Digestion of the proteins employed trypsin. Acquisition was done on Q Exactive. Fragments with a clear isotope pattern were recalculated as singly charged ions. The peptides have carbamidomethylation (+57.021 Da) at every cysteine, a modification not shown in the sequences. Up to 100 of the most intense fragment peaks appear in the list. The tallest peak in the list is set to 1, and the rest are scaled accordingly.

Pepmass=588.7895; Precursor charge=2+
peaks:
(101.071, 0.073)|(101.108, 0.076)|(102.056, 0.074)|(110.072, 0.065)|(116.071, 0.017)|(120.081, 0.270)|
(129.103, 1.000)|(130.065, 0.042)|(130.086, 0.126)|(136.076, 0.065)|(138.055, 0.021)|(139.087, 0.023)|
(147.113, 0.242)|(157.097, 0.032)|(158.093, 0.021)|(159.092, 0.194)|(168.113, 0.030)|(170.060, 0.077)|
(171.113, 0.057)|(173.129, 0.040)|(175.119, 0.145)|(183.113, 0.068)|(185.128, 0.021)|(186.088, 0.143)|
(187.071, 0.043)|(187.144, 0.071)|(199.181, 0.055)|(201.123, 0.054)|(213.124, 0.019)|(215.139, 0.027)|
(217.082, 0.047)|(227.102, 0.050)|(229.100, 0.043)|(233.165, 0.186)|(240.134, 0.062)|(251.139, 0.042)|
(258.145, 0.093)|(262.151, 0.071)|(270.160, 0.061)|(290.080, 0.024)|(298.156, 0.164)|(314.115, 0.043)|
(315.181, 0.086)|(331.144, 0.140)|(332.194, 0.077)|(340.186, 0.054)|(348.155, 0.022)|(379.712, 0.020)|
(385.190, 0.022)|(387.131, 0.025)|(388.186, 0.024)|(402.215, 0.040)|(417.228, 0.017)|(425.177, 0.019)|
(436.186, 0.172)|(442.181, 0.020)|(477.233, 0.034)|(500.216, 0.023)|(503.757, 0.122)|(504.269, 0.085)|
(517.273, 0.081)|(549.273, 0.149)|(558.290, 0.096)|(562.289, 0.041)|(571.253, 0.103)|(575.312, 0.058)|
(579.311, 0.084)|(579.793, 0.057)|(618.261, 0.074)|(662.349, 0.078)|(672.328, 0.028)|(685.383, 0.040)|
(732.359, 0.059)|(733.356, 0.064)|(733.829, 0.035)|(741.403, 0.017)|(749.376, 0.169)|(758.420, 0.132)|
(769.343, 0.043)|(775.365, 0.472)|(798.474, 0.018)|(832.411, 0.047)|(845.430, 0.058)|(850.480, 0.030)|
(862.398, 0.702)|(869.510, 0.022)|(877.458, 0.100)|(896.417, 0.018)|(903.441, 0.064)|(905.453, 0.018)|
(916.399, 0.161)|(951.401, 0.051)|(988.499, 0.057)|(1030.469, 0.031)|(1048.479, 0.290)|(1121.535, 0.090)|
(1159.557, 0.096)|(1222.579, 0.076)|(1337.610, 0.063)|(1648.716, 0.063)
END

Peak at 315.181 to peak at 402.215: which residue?
Observed difference: 87.034. Matching residue: serine (S). Residue mass: 87.032.

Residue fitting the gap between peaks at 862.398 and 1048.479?
The match is tryptophan (W): gap 186.081, residue mass 186.079.

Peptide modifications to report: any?
None to report.

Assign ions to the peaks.
129.103: y1-H2O; 862.398: y7; 775.365: y6; 1048.479: y8; 147.113: y1; 159.092: W immonium; 436.186: y3; 298.156: b2-NH3; 549.273: y4; 331.144: y5-NH3^2+; 130.086: y1-NH3; 258.145: y2-H2O; 315.181: b2; 101.108: a1; 102.056: E immonium; 340.186: int PEL; 402.215: b3; 1030.469: b8; 388.186: y6^2+; 500.216: int WSPE; 385.190: b3-NH3

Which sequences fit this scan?
KWSPELCEK, firm

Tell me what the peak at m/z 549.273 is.
Peak m/z 549.273 -> y4: the last 4 residues (LCEK), charge 1+.

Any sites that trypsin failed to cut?
1; cleavage was missed after K1.